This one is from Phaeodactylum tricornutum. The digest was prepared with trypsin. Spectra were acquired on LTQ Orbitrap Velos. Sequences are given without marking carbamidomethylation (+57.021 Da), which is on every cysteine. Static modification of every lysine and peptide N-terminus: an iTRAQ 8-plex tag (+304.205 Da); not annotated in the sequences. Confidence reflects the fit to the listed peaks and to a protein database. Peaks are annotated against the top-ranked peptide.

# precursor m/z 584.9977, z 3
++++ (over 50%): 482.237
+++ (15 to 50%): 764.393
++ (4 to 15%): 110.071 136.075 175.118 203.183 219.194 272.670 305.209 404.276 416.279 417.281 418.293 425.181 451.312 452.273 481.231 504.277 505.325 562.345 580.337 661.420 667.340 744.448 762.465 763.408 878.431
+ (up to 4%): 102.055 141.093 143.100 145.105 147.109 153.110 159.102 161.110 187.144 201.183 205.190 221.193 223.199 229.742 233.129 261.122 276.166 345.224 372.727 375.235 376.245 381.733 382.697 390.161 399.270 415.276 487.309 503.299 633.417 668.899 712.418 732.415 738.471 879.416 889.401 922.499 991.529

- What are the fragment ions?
  - y1, 175.118
- y2, 276.166
- y3, 375.235
- y4, 504.277
- y5, 667.340
- y6, 764.393
- y6^2, 382.697
- y7, 878.431
- y8, 991.529
- b1, 404.276
- b2, 505.325
- b3, 562.345
- b4, 661.420
- b5, 762.465
- b2-H2O, 487.309
- b5-H2O, 744.448
- Y immonium, 136.075

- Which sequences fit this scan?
  VTGVTLNPYQ(deam)VTR
Probability correct: 99%

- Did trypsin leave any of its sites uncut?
  Missed cleavages: none.

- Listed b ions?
  b1, b2, b3, b4 and b5.